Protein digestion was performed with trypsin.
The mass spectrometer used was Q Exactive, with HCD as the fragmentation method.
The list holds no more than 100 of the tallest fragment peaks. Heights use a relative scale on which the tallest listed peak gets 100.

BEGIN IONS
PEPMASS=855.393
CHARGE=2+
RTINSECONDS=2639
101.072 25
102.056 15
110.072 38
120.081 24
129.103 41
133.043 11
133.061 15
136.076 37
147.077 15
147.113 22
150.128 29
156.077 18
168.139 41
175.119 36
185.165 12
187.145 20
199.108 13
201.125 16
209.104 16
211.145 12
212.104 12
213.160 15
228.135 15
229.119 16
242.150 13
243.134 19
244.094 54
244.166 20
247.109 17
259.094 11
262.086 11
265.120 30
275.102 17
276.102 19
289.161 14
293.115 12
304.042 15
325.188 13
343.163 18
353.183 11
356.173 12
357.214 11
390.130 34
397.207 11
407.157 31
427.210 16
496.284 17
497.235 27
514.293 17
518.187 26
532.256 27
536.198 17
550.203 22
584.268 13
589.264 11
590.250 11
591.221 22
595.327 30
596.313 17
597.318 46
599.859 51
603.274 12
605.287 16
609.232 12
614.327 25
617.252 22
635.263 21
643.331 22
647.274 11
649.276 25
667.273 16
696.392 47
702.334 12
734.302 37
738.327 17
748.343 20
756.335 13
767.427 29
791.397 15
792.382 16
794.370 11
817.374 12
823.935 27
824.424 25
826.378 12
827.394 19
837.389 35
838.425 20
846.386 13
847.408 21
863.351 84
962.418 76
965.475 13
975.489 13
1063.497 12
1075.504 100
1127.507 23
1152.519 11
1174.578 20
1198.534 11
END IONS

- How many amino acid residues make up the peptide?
  The peptide has 14 residues.

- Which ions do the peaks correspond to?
  imm(Q) = 101.072, a1+ = 102.056, imm(Y) = 136.076, y1+ = 175.119, a2+ = 265.120, b2-H2O+ = 275.102, y2+ = 289.161, b2+ = 293.115, int. DQV = 343.163, b3-H2O+ = 390.130, int. YDQ = 407.157, b4-H2O+ = 518.187, y4+ = 532.256, b4+ = 536.198, b5-H2O+ = 617.252, b5+ = 635.263, y5+ = 647.274, y6+ = 734.302, b6+ = 748.343, parent-H2O++ = 846.386, b7+ = 847.408, y7+ = 863.351, y8+ = 962.418, b9+ = 1063.497, y9+ = 1075.504, y10+ = 1174.578

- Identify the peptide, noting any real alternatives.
  EYDQVLVESDNENR [99%]

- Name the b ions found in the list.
  b2, b4, b5, b6, b7 and b9.